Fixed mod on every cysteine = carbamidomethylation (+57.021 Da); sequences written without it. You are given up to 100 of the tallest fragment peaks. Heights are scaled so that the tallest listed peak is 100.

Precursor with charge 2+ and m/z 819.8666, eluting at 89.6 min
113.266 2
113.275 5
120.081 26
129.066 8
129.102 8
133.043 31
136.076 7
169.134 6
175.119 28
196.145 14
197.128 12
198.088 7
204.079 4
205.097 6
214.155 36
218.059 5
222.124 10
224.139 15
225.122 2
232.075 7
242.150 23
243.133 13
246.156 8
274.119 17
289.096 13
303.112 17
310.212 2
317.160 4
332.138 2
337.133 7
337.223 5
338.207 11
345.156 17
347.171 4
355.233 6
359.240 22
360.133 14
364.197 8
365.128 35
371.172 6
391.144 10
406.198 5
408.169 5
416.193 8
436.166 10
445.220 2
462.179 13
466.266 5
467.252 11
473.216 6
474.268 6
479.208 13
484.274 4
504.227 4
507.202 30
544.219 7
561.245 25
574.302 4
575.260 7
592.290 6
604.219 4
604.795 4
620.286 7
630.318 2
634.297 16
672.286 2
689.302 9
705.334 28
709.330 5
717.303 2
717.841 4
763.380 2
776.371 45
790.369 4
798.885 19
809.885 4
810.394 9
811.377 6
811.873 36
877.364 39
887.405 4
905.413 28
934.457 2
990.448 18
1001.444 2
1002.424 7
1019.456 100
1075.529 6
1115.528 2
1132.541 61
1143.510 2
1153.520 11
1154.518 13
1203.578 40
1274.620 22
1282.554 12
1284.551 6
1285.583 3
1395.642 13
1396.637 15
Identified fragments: y1 175.119 | y2 246.156 | y3 359.240 | y4 474.268 | y5 634.297 | y6 705.334 | y7 776.371 | y8 905.413 | y9 1019.456 | y10 1132.541 | y11 1203.578 | y12 1274.620 | b2 205.097 | b3 365.128 | b4 436.166 | b5 507.202 | b6 620.286 | y8-H2O 887.405 | y9-H2O 1001.444 | y9-NH3 1002.424 | b7-NH3 717.303 | a3 337.133 | a4 408.169 | a5 479.208 | a6 592.290 | int. CA-CO 204.079 | int. GC 218.059 | int. CA 232.075 | int. GCA 289.096 | int. CAA 303.112 | int. GCAA 360.133 | int. CAAI 416.193 | Imm-F 120.081 | Imm-C(cam) 133.043
Possible identities:
1. FGCAAINEAACDLAR (0.90)
Modifications: only the fixed ones | Calculated mass: 1637.7290 Da | Intensity explained: 52% | Precursor neutral mass: 1637.719 Da
Another precursor seems to contribute: QIIEYLGMQPCER/2 at m/z 818.90, with b2 242.150 | b3 355.233 | b4 484.274 | y4 561.245 | y5 689.302 | y7 877.364 | y8 990.448 | y9 1153.520 | y10 1282.554 | y11 1395.642

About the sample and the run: Organism: Nematostella vectensis. Protease used: trypsin. Acquisition details: instrument Q Exactive, fragmentation HCD.